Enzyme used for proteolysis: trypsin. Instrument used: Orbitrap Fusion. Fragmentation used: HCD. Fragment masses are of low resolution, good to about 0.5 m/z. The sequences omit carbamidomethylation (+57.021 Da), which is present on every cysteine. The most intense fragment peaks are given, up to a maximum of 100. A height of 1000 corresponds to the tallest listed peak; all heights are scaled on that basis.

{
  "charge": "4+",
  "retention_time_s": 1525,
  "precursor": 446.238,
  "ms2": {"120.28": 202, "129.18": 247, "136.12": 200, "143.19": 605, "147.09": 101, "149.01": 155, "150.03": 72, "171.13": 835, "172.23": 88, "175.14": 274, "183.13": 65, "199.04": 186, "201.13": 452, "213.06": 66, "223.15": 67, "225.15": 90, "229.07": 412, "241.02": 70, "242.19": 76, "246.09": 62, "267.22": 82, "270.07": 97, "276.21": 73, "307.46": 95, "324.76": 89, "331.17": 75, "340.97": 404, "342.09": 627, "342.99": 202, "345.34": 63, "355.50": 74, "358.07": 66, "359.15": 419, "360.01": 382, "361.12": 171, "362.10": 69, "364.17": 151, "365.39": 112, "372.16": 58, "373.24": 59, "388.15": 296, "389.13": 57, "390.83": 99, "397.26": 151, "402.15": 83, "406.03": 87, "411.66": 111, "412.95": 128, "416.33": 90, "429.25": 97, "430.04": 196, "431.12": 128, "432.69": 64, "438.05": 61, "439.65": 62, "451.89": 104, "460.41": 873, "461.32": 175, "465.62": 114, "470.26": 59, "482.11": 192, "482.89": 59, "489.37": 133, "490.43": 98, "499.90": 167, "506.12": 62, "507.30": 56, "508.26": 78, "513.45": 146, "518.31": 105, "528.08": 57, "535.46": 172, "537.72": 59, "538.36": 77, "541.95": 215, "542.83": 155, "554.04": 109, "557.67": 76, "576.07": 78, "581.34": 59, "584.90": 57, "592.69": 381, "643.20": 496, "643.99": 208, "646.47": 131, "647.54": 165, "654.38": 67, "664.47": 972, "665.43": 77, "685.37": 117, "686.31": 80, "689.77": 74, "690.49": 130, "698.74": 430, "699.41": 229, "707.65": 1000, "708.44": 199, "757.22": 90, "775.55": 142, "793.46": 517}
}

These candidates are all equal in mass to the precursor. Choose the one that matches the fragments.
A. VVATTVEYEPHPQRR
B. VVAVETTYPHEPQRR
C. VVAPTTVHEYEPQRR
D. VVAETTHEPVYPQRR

The answer is B. b and y ions that find a matching peak: 10 for A, 17 for B, 12 for C and 8 for D.

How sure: 0.99
Peak assignments: 136.12 imm Y, 171.13 a2, 175.14 y1, 199.04 b2, 242.19 a3, 270.07 b3, 331.17 y2, 460.41 y7²⁺, 538.36 y4-H2O, 541.95 y8²⁺, 581.34 b6-H2O, 592.69 y9²⁺, 643.20 y10²⁺, 685.37 y5, 707.65 y11²⁺, 757.22 y12²⁺